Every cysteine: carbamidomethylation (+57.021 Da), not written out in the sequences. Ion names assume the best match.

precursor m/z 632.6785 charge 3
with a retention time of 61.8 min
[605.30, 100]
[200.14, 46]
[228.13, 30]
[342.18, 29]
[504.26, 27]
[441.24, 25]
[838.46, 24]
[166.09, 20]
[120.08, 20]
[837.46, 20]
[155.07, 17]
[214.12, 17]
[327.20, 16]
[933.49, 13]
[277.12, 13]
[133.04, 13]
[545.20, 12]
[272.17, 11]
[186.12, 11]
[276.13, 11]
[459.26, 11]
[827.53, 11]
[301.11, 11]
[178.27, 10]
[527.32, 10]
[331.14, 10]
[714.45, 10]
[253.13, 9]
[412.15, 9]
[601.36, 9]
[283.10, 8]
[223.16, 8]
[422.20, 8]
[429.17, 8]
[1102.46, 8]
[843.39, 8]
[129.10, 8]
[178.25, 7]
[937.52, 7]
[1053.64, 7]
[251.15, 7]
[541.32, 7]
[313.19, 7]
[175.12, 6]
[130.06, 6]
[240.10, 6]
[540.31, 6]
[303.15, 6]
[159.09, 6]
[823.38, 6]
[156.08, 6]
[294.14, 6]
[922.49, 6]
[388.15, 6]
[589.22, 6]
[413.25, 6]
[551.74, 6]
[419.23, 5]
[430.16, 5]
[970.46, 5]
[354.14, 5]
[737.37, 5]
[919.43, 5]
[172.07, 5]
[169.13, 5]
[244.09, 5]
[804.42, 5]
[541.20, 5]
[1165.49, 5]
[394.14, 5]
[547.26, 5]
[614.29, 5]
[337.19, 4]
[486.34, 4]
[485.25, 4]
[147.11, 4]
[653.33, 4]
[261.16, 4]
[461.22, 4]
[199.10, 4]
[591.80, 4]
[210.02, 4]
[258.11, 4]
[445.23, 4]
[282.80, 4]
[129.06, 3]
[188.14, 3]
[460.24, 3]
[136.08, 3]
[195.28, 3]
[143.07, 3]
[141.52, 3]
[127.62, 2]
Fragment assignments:
mz,ion
827.53,y7
527.32,y9(2+)
714.45,y6
601.36,y5
223.16,a2
422.20,b7(2+)
843.39,b7
1053.64,y9
251.15,b2
175.12,y1
486.34,y4
485.25,b4
591.80,b10(2+)
136.08,Y immonium
Best match: HLYAKDDPELIDVLVR
Certainty: probable, 90%
Modified residues: none
Error: -0.8 ppm
Share of listed intensity explained: 11%
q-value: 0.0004
Protein match: Superkiller complex protein 3 (Skic3, F8VPK0)
Protein positions: 1528-1543
Species: Mus musculus
Order not fixed by the main ion series: H1-L2, Y3-A4, K5-D7, P8-E9, V13-V15

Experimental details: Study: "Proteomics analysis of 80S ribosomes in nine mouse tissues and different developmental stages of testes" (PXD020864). Derived from Mus musculus. The digestion used trypsin. The measurements used Orbitrap Fusion Lumos as the mass spectrometer and HCD for fragmentation.